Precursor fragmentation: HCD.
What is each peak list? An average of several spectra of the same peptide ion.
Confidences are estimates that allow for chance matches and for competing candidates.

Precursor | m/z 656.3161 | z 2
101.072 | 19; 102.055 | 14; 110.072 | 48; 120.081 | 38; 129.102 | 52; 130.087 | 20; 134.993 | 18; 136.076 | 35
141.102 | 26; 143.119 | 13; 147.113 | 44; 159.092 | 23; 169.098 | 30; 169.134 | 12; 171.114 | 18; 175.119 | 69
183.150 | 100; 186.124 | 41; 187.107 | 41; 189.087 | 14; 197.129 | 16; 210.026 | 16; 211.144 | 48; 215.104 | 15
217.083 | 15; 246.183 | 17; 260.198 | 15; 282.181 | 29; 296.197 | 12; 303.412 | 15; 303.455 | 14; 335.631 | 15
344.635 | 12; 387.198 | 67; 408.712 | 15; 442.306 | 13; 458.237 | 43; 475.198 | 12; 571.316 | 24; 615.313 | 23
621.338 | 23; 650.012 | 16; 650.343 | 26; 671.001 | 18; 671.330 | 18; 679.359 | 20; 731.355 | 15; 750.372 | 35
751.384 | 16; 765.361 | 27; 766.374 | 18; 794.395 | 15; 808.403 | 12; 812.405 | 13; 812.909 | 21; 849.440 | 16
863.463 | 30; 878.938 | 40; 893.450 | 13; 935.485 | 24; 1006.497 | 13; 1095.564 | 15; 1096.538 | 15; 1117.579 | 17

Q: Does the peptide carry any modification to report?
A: No, there is none to report.

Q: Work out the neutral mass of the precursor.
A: 1310.618 Da [(m/z − 1.00728) × 2].

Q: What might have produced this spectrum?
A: SETMLEFTPTR - 0.99

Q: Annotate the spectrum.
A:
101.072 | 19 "?"; 102.055 | 14 "imm E"; 110.072 | 48 "?"; 120.081 | 38 "imm F"; 129.102 | 52 "?"; 130.087 | 20 "?"; 134.993 | 18 "?"; 136.076 | 35 "?"
141.102 | 26 "?"; 143.119 | 13 "?"; 147.113 | 44 "?"; 159.092 | 23 "?"; 169.098 | 30 "?"; 169.134 | 12 "?"; 171.114 | 18 "?"; 175.119 | 69 "y1+"
183.150 | 100 "?"; 186.124 | 41 "?"; 187.107 | 41 "?"; 189.087 | 14 "a2+"; 197.129 | 16 "?"; 210.026 | 16 "?"; 211.144 | 48 "?"; 215.104 | 15 "?"
217.083 | 15 "b2+"; 246.183 | 17 "?"; 260.198 | 15 "?"; 282.181 | 29 "?"; 296.197 | 12 "?"; 303.412 | 15 "?"; 303.455 | 14 "?"; 335.631 | 15 "?"
344.635 | 12 "?"; 387.198 | 67 "?"; 408.712 | 15 "?"; 442.306 | 13 "?"; 458.237 | 43 "?"; 475.198 | 12 "?"; 571.316 | 24 "?"; 615.313 | 23 "?"
621.338 | 23 "y5+"; 650.012 | 16 "?"; 650.343 | 26 "?"; 671.001 | 18 "?"; 671.330 | 18 "?"; 679.359 | 20 "?"; 731.355 | 15 "?"; 750.372 | 35 "y6+"
751.384 | 16 "y6+ iso1"; 765.361 | 27 "?"; 766.374 | 18 "?"; 794.395 | 15 "?"; 808.403 | 12 "?"; 812.405 | 13 "?"; 812.909 | 21 "?"; 849.440 | 16 "?"
863.463 | 30 "y7+"; 878.938 | 40 "?"; 893.450 | 13 "?"; 935.485 | 24 "?"; 1006.497 | 13 "?"; 1095.564 | 15 "y9+"; 1096.538 | 15 "?"; 1117.579 | 17 "?"

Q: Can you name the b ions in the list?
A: b2.